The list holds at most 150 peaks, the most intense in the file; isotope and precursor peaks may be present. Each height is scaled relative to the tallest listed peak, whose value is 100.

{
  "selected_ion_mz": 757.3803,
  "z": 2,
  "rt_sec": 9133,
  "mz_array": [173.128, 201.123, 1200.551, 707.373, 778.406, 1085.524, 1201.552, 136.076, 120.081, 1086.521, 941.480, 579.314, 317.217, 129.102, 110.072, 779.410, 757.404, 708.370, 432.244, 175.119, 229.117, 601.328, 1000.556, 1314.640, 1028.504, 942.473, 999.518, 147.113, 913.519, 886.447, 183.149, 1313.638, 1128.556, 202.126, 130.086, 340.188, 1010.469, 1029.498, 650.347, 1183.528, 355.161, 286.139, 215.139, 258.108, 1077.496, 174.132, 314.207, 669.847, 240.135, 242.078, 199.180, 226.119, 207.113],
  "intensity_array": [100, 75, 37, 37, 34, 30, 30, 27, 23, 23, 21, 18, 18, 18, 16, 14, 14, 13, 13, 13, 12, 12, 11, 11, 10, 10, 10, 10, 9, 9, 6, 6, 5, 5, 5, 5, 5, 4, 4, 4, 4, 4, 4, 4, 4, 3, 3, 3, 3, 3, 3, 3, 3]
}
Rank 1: SLLDGSYAGAFDGLK
Confidence: 0.99
Intensity explained: 78%
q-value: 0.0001
Neutral mass: 1512.746 Da
Residues the ladder does not order: S1-L2, G13-L14
Labelled peaks: 147.113 = y1, 317.217 = y3, 432.244 = y4, 579.314 = y5, 650.347 = y6, 707.373 = y7, 778.406 = y8, 941.480 = y9, 1028.504 = y10, 1085.524 = y11, 1200.551 = y12, 1313.638 = y13, 201.123 = b2, 314.207 = b3, 129.102 = y1-H2O, 130.086 = y1-NH3, 1183.528 = y12-NH3, 173.128 = a2, 229.117 = int(LD), 286.139 = int(LDG), 120.081 = immonium F, 136.076 = immonium Y, 174.132 = a2 iso1, 202.126 = b2 iso1, 708.370 = y7 iso1, 779.410 = y8 iso1, 1029.498 = y10 iso1, 1086.521 = y11 iso1, 1201.552 = y12 iso1

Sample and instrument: The protease used was trypsin. The instrument in this experiment was Q Exactive.